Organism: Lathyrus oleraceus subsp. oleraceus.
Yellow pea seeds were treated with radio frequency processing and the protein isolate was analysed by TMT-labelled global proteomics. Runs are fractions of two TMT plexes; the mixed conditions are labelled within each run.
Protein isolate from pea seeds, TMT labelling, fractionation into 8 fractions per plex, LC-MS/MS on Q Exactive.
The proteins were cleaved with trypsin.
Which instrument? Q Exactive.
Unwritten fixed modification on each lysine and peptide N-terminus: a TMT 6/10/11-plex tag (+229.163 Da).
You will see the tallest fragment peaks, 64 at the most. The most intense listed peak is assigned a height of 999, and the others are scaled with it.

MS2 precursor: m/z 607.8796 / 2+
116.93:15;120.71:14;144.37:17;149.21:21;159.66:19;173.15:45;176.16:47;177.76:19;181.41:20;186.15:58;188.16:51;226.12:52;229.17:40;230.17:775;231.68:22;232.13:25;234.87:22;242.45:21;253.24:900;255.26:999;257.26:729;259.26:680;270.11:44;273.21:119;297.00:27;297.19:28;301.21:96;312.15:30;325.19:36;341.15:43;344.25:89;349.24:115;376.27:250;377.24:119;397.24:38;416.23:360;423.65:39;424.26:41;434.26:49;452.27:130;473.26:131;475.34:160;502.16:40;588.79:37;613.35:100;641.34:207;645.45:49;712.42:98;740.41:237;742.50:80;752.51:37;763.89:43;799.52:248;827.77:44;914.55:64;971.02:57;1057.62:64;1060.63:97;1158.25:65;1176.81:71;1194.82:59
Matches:
- ADGPAVVK (99%)
Chemical formula: C49[13C]8H97N11[15N]2O15
Theoretical neutral mass: 1213.7436 Da
Mass error: +0.8 ppm
Bond coverage: 7 of 7
Source protein: Bet v I/Major latex protein domain-containing protein (KIW84_044613, A0A9D5AQL9)
Residues: 141-148
Protein's organism: Pisum sativum
Stretches of unproven order: none
Annotation: 226.12 = GPA internal, 230.17 = whole tag, 270.11 = DGP internal, 273.21 = a1, 301.21 = b1, 325.19 = GPAV internal, 341.15 = DGPA internal, 376.27 = y1, 416.23 = b2, 473.26 = b3, 475.34 = y2, 613.35 = a5, 641.34 = b5, 645.45 = y4, 712.42 = a6, 740.41 = b6, 742.50 = y5, 799.52 = y6, 914.55 = y7